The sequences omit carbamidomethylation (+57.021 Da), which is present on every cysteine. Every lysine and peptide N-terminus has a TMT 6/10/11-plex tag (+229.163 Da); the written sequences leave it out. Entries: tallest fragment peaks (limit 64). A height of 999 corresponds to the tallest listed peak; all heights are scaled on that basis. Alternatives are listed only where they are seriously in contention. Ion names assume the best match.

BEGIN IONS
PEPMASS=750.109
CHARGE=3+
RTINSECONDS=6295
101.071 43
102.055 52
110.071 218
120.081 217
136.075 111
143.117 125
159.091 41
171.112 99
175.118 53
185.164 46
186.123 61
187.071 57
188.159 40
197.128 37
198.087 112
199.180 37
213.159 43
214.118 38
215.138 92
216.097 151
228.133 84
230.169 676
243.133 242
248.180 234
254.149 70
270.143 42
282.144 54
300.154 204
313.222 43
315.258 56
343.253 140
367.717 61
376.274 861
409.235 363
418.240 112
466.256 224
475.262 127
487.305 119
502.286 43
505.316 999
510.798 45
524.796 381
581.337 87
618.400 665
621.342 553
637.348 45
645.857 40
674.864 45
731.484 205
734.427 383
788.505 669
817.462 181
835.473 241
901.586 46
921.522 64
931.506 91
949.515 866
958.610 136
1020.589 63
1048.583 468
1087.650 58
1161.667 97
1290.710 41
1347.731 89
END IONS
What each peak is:
mz,ion
376.274,y1 +K
505.316,y2 +E
618.400,y3 +I
731.484,y4 +L
788.505,y5 +G
901.586,y6 +I
958.610,y7 +G
1087.650,y8 +E
343.253,b1 +I
621.342,b3 +YD
734.427,b4 +I
835.473,b5 +T
949.515,b6 +N
1048.583,b7 +V
1161.667,b8 +L
1290.710,b9 +E
1347.731,b10 +G
487.305,y2-H2O
817.462,b5-H2O
931.506,b6-H2O
315.258,a1
921.522,a6
1020.589,a7
143.117,internal GI-CO
171.112,internal GI
185.164,internal VL-CO
186.123,internal NV-CO
187.071,internal EG
197.128,internal IT-H2O
198.087,internal TN-H2O
213.159,internal VL
214.118,internal NV
215.138,internal IT
216.097,internal TN
228.133,internal GIG
243.133,internal LE
282.144,internal LEG-H2O
300.154,internal LEG
102.055,imm. E
136.075,imm. Y
230.169,intact tag
Peptide matches:
1) IYDITNVLEGIGLIEK (0.99)
Modifications: only the fixed ones
Monoisotopic mass: 2247.3132 Da
Matched intensity: 78%
Cleavages seen: 14 of 15
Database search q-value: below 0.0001
From protein: Transcription factor E2F4 (E2f4, Q8R0K9)
Protein positions: 58-73
Taxon: Mus musculus
Precursor neutral mass: 2247.305 Da
Stretches of unproven order: Y2-D3

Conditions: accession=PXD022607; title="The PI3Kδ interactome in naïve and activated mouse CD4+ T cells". Sample organism: Mus musculus. Sample conditions: material: CD4+ T cell blasts; extract: streptavidin affinity purification; mixed: p110δ-AviTag vs control pull-down, unstimulated vs TCR-stimulated. The digestion used trypsin. Data were collected with HCD fragmentation on Q Exactive Plus.